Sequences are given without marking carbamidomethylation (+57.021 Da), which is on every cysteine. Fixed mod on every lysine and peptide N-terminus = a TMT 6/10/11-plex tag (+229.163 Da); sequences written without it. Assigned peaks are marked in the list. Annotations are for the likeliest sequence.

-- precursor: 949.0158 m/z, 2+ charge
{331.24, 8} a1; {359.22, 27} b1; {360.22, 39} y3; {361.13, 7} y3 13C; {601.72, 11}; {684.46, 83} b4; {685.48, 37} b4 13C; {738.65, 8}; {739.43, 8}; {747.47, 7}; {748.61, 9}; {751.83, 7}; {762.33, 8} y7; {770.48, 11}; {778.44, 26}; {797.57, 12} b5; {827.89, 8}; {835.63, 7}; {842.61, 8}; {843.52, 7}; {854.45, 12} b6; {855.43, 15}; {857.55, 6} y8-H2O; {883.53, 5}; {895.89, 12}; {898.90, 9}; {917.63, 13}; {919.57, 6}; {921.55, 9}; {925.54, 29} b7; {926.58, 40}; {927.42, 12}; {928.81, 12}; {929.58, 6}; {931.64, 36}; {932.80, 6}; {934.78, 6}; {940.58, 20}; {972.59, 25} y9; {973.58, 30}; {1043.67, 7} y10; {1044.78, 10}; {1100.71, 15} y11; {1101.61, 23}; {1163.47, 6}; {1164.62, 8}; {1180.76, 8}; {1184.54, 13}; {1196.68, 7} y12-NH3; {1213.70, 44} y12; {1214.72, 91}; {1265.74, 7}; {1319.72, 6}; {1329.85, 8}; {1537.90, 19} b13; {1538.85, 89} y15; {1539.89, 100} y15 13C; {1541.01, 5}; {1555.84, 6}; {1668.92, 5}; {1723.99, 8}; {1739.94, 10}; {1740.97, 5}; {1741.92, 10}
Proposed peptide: EPLDLGAPISSLDGQR - highly likely, 90%
Modified residues: only the fixed ones
Elemental formula: C79[13C]4H138N21[15N]O28
Precursor error: +0.8 ppm
Share of listed intensity explained: 50%
Cleavages seen: 7 of 15
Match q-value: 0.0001
Source protein: Regulator of G-protein signaling 12 (RGS12, O14924)
Location: 1083-1098
Organism: Homo sapiens
Precursor neutral mass: 1896.017 Da
Order taken from the database: P2-D4, P8-I9, S10-D13, G14-R16

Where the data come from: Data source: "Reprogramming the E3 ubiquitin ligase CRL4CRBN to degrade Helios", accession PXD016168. Organism: Homo sapiens. Protein cleavage by trypsin. Run on Orbitrap Fusion Lumos, fragmented with CID. Fragments were measured at unit resolution, so match them within 0.5 m/z.